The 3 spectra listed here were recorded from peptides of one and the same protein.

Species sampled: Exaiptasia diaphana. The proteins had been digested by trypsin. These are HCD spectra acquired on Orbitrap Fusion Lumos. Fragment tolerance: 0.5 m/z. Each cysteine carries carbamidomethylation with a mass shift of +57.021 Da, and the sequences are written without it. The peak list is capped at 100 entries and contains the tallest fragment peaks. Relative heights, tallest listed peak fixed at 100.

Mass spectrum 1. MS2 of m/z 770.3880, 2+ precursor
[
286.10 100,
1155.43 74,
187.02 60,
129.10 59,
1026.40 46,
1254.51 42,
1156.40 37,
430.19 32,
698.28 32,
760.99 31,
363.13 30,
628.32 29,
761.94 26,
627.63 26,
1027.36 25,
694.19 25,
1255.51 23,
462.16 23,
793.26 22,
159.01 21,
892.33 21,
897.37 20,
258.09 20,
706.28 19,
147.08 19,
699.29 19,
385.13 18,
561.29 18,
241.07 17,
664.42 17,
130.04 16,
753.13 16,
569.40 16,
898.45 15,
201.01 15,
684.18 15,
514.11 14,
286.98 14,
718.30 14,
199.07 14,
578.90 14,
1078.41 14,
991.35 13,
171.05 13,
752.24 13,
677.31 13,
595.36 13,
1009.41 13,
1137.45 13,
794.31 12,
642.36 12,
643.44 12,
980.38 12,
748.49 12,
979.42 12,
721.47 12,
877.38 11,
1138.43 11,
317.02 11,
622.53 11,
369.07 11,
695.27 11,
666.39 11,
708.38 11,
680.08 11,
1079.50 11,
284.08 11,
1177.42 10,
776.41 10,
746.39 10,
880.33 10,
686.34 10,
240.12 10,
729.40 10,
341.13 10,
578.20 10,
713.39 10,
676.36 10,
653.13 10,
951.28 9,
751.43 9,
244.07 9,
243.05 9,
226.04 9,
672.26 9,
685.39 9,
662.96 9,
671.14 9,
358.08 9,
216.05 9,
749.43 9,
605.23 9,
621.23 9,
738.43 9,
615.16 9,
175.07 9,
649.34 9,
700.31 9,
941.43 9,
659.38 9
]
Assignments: 147.08 y1 | 363.13 y3 | 462.16 y4 | 561.29 y5 | 698.28 y6 | 897.37 y8 | 1026.40 y9 | 1155.43 y10 | 578.20 y10(2+) | 1254.51 y11 | 677.31 y12(2+) | 187.02 b2 | 286.10 b3 | 385.13 b4 | 514.11 b5 | 979.42 b9 | 1078.41 b10 | 1177.42 b11 | 129.10 y1-H2O | 880.33 y8-NH3 | 1009.41 y9-NH3 | 1137.45 y10-H2O | 159.01 a2 | 615.16 a6 | 258.09 a3 or y2-H2O | 760.99 parent-H2O(2+) | 699.29 y6 13C | 1027.36 y9 13C | 1079.50 b10 13C | 1156.40 y10 13C | 1255.51 y11 13C
Top hit: DAVVEEQAHVVSEK
Confidence in the match: very strong
Not ruled out: nothing close

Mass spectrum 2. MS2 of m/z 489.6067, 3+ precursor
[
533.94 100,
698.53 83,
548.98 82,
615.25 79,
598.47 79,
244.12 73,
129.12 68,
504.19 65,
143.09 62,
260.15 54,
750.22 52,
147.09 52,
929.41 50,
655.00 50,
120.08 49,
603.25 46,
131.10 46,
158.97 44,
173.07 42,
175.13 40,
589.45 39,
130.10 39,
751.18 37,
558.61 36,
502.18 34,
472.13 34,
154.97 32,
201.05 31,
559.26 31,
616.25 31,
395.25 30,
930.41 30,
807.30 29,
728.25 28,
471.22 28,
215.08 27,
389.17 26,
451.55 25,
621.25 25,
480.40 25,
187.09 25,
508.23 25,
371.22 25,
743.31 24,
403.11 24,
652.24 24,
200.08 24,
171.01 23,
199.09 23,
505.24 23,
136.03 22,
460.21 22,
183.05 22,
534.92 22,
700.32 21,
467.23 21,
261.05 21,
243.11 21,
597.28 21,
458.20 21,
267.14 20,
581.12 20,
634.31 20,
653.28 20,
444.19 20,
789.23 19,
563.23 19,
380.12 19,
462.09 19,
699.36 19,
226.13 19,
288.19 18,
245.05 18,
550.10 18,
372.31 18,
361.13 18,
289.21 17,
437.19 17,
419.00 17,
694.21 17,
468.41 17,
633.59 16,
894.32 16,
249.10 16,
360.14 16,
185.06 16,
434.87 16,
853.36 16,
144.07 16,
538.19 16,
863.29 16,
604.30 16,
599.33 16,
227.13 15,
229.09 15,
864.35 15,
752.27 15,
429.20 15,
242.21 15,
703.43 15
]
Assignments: 147.09 y1 | 260.15 y2 | 389.17 y3 | 502.18 y4 | 615.25 y5 | 743.31 y6 | 929.41 y7 | 533.94 y8(2+) | 598.47 y9(2+) | 655.00 y10(2+) | 698.53 y11(2+) | 538.19 b5 | 243.11 y2-NH3 | 597.28 y5-H2O | 244.12 a3 | 616.25 y5 13C | 930.41 y7 13C
Top hit: ASIEHWQLIELK
Confidence in the match: very strong
Not ruled out: nothing close

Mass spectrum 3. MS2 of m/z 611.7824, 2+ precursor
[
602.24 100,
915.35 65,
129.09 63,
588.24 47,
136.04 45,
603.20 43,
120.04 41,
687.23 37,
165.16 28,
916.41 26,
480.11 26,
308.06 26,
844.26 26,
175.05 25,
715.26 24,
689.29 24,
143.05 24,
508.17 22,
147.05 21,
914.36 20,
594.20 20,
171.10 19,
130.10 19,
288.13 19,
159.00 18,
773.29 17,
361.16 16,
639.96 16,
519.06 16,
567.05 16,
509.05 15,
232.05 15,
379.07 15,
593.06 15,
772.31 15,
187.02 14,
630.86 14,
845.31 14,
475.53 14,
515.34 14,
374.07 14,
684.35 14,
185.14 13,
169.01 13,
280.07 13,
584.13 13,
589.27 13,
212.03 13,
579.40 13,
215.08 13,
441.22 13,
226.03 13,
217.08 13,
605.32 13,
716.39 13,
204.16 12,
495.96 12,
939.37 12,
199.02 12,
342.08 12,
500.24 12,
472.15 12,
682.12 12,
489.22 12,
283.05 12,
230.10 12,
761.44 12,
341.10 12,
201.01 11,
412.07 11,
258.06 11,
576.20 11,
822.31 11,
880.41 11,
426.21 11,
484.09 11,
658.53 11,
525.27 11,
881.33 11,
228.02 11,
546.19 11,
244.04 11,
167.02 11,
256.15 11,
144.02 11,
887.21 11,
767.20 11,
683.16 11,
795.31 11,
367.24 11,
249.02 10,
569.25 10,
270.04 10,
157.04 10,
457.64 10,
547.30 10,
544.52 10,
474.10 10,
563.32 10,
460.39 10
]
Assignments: 175.05 y1 | 232.05 y2 | 361.16 y3 | 602.24 y6 | 715.26 y7 | 915.35 y9 | 308.06 b2 | 379.07 b3 | 508.17 b4 | 157.04 y1-H2O | 215.08 y2-NH3 | 280.07 a2 | 480.11 a4 | 844.26 y8 or b8-H2O | 716.39 y7 13C | 916.41 y9 13C
Top hit: FCAEIPSGEGR
Confidence in the match: very strong
Not ruled out: nothing close

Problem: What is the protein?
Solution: Golgi apparatus protein 1 (A0A913YS66).

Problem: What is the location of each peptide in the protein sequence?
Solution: FCAEIPSGEGR (310-320), ASIEHWQLIELK (741-752), DAVVEEQAHVVSEK (791-804).

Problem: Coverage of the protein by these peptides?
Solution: Residue count: 37 covered of 1172 total (3%).